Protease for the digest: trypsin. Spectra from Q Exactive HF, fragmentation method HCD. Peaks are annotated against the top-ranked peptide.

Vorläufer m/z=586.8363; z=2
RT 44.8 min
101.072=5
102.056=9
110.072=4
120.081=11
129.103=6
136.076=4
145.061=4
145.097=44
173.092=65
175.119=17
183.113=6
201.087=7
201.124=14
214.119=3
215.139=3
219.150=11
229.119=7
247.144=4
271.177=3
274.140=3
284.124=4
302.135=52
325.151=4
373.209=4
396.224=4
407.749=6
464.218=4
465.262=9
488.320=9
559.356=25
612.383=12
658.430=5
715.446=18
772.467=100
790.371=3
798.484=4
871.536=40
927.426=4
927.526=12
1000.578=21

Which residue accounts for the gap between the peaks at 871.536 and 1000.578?
The step is 129.042; glutamate (E) has residue mass 129.043 and matches it.

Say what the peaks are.
175.12 (y1); 488.32 (y4); 559.36 (y5); 658.43 (y6); 715.45 (y7); 772.47 (y8); 871.54 (y9); 1000.58 (y10); 173.09 (b2); 302.14 (b3); 271.18 (y2-17); 284.12 (b3-18); 145.10 (a2); 274.14 (a3); 183.11 (internal SL-18); 201.09 (internal AE); 201.12 (internal SL); 214.12 (internal VGG); 229.12 (internal EV); 102.06 (immonium E)

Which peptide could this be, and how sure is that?
TAEVGGVASLIR
ID confidence: 0.99

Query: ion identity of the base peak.
That peak, m/z 772.467, is y8: the last 8 residues (GGVASLIR), charge 1+.